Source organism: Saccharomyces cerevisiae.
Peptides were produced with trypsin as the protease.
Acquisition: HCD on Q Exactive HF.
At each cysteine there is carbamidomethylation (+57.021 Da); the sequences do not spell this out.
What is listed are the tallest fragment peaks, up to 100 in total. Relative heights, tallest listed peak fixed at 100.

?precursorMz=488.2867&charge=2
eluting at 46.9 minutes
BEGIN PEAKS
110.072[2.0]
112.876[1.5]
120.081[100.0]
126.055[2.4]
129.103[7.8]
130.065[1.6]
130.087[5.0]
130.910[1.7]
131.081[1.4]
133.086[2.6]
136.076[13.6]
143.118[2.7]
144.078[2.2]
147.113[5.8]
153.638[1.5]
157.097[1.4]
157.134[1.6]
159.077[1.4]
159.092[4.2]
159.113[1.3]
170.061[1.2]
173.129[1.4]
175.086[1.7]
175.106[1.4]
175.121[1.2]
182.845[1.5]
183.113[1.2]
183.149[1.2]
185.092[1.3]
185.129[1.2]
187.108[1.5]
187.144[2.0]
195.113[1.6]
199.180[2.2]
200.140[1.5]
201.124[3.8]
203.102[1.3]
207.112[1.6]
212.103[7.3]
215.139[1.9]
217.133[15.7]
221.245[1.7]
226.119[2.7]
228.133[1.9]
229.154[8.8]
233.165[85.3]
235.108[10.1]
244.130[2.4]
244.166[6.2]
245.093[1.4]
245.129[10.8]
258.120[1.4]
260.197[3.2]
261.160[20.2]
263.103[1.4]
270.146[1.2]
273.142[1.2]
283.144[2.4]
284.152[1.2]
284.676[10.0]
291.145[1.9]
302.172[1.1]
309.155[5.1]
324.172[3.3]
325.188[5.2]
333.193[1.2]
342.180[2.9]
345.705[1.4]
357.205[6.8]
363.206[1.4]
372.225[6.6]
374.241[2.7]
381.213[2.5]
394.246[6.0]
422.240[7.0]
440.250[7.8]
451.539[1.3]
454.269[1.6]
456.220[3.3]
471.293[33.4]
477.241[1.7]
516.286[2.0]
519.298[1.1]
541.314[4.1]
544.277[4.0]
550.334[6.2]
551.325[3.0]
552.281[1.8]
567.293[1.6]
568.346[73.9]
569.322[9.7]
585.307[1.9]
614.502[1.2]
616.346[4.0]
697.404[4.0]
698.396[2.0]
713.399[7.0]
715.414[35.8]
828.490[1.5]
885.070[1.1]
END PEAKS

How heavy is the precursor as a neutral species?
By the relation M = (m/z − 1.00728) × 2, M is 974.559 Da.

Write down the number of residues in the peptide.
Residue count: 8.

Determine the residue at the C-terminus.
Lysine (K).

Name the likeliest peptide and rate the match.
FIFPPNIK (secure, 99%)

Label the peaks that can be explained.
imm. F (120.081); a(2) (233.165); y(5) (568.346); y(6) (715.414); y(4) (471.293); b(2) (261.160); int. FP-CO (217.133); int. FP (245.129); y(5)++ (284.676); y(1)-H2O (129.103); int. PN (212.103); int. PPNI (422.240); y(1) (147.113); int. PNI (325.188); int. PPN (309.155); y(1)-NH3 (130.087); y(2) (260.197); y(5)-NH3 (551.325); int. FPP (342.180); y(3) (374.241); int. NI (228.133); y(4)-NH3 (454.269); int. PP (195.113); int. NI-CO (200.140)

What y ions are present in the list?
y1, y2, y3, y4, y5 and y6.

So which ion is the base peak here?
m/z 120.081 represents imm. F, namely the immonium ion of phenylalanine.